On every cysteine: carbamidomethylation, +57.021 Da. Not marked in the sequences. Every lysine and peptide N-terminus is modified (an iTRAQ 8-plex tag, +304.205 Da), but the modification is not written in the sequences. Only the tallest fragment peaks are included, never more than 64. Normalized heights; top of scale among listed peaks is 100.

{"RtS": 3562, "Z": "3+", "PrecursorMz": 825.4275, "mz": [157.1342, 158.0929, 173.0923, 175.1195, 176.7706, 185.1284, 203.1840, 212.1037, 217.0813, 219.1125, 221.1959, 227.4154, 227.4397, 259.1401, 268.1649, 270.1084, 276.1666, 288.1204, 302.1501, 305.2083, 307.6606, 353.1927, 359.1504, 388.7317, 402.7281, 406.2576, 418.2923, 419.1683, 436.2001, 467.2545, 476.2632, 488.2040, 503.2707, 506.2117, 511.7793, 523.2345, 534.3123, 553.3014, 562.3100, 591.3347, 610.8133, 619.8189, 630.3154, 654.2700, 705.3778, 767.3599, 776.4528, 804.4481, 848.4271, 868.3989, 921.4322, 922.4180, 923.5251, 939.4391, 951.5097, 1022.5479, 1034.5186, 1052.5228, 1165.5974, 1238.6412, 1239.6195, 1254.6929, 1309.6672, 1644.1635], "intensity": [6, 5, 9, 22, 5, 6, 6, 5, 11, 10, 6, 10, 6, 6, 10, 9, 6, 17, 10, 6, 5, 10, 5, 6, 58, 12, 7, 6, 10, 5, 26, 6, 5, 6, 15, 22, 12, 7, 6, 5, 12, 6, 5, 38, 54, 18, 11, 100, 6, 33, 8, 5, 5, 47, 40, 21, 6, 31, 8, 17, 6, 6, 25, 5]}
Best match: TQGNVFATDAILATLMSCTR (confident)
Elemental formula: C98[13C]7H176N29[15N]O34S2; Theoretical neutral mass: 2473.2612 Da; Error: -0.2 ppm; Intensity explained: 71%; Bond coverage: 18 of 19; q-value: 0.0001; Protein: Eukaryotic translation initiation factor 3 subunit D (EIF3D, A0A452EBA0); Location: 241-260; Order not fixed by the main ion series: T8-D9
Annotated peaks: 175.12 [y1], 276.17 [y2], 436.20 [y3], 523.23 [y4], 654.27 [y5], 767.36 [y6], 868.40 [y7], 939.44 [y8], 1052.52 [y9], 1165.60 [y10], 406.26 [b1], 534.31 [b2], 591.33 [b3], 705.38 [b4], 804.45 [b5], 951.51 [b6], 1022.55 [b7], 1238.64 [b9], 1309.67 [b10], 158.09 [y1-NH3], 259.14 [y2-NH3], 419.17 [y3-NH3], 506.21 [y4-NH3], 921.43 [y8-H2O], 922.42 [y8-NH3], 1034.52 [y9-H2O], 776.45 [a5], 923.53 [a6], 157.13 [internal AI-CO], 173.09 [internal AT], 185.13 [internal AI], 217.08 [internal TD], 219.11 [internal FA], 270.11 [internal ATD-H2O], 288.12 [internal ATD]

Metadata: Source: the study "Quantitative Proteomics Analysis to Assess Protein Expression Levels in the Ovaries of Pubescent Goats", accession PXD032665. In terms of species, the sample is from Capra hircus. Recorded for this sample: strain: Anhui white goat; material: ovary; itraq mix: prepubertal and pubertal ovaries. Proteins were digested with trypsin. Note that the instrument was Q Exactive HF.